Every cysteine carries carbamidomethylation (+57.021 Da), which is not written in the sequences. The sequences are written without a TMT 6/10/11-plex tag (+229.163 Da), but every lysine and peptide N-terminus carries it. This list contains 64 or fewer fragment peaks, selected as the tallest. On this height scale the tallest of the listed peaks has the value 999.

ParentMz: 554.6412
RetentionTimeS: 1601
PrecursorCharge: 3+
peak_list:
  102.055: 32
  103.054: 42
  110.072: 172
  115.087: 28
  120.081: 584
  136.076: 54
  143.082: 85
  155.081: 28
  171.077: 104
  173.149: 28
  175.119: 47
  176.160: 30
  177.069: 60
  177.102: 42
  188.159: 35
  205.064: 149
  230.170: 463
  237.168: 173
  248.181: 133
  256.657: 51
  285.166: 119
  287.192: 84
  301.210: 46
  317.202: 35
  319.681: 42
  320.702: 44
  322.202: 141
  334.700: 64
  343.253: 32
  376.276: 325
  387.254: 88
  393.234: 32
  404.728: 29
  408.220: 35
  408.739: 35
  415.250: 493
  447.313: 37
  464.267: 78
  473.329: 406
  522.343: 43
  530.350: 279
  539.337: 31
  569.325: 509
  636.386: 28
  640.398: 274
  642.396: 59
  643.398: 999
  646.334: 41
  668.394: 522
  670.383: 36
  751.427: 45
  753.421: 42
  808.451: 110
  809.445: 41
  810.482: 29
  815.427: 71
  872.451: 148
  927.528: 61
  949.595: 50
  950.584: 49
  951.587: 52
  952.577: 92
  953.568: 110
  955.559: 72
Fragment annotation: 120.081 is imm(F) | 143.082 is int P(ox)G-CO | 155.081 is int PG | 171.077 is int P(ox)G | 177.069 is int M(ox)G-CO | 205.064 is int M(ox)G | 230.170 is whole tag | 237.168 is y2^2 | 287.192 is b1 | 322.202 is y4^2 | 376.276 is y1 | 387.254 is a2 | 415.250 is b2 | 473.329 is y2 | 530.350 is y3 | 569.325 is b4 | 640.398 is a5 | 643.398 is y4 | 668.394 is b5 | 751.427 is b6-CH4SO | 808.451 is b7-CH4SO | 815.427 is b6 | 872.451 is b7
What it could be:
1. GQPGVM(ox)GFP(ox)GPK [90%]
Modified residues: oxidation on M6 and oxidation on P9 | Elemental formula: C69[13C]8H122N16[15N]2O20S | Calculated monoisotopic mass: 1660.9013 Da | Share of listed intensity explained: 74% | Bond coverage: 10 of 11

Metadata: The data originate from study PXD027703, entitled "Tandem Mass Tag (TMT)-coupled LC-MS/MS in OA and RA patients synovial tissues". Sample from Homo sapiens. Enzyme used for proteolysis: trypsin. Mass spectrometer: Q Exactive. Fragmentation method: HCD.